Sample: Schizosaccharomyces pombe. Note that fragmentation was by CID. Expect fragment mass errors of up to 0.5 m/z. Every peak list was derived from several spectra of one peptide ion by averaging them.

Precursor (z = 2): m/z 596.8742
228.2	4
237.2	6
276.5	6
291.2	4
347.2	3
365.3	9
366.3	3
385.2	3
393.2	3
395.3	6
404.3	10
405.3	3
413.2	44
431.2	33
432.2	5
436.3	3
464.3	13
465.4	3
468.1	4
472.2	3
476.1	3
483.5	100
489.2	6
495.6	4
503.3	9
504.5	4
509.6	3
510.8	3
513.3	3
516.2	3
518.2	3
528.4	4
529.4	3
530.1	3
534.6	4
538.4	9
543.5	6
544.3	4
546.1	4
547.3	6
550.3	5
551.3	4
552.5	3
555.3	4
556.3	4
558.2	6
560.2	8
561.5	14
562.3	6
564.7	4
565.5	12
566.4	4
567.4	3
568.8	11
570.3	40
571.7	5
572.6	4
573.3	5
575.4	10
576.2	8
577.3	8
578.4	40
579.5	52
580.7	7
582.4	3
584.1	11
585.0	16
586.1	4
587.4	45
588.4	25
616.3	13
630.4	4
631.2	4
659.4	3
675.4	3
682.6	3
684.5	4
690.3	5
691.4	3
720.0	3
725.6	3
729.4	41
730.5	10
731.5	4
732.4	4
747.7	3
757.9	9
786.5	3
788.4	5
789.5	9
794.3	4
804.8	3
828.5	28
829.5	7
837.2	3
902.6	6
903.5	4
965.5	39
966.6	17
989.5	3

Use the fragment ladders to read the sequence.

A neutral mass of 1191.734 Da follows from the precursor at m/z 596.8742 with charge 2+.

y fragments, read from the C-terminus, starting with one water and one proton (19.018):
y? 291.2: +272.2 = a stretch of undetermined residues
y? 404.3: +113.1 = L/I
y? 503.3: +99.0 = V
y? 616.3: +113.0 = L/I
y? 729.4: +113.1 = L/I
y? 828.5: +99.1 = V
y? 965.5: +137.0 = H
MH+ exceeds the last y ion by 227.2, corresponding to perhaps A + R, or K/Q + V, or L/I + N (order unknown)

b series, N-terminal residue first, counted from a proton (1.007):
b2 228.2: +227.2 = perhaps A + R, or K/Q + V, or L/I + N (order unknown)
b4 464.3: +236.1 = perhaps H + V (order unknown)
b6 690.3: +226.0 = perhaps E + P, or L/I + L/I (order unknown)
b7 789.5: +99.2 = V
b8 902.6: +113.1 = L/I
b9 989.5: +86.9 = S
From the last b ion up to MH+ less water: 185.2 = perhaps A + N, or G + K/Q (order unknown)

From these steps alone: (227.2 Da)HVLLVLS(185.2 Da). I and L are not distinguished.

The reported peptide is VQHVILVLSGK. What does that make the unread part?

VQ weighs 227.127, for the gap of 227.2.
GK weighs 185.116, for the gap of 185.2.
Whole peptide: calculated 1191.734 Da, measured 1191.734.

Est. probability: 0.99
Peak labels: 291.2 = y3, 404.3 = y4, 503.3 = y5, 616.3 = y6, 729.4 = y7, 828.5 = y8, 965.5 = y9, 483.5 = y9^2+, 228.2 = b2, 464.3 = b4, 690.3 = b6, 789.5 = b7, 902.6 = b8, 989.5 = b9, 538.4 = y10-H2O^2+, 347.2 = b3-H2O, 560.2 = b5-NH3, 436.3 = a4, 365.3 = b3 or y7^2+, 587.4 = p-H2O^2+, 405.3 = y4 iso1, 465.4 = b4 iso1, 691.4 = b6 iso1, 730.5 = y7 iso1, 829.5 = y8 iso1, 903.5 = b8 iso1, 966.6 = y9 iso1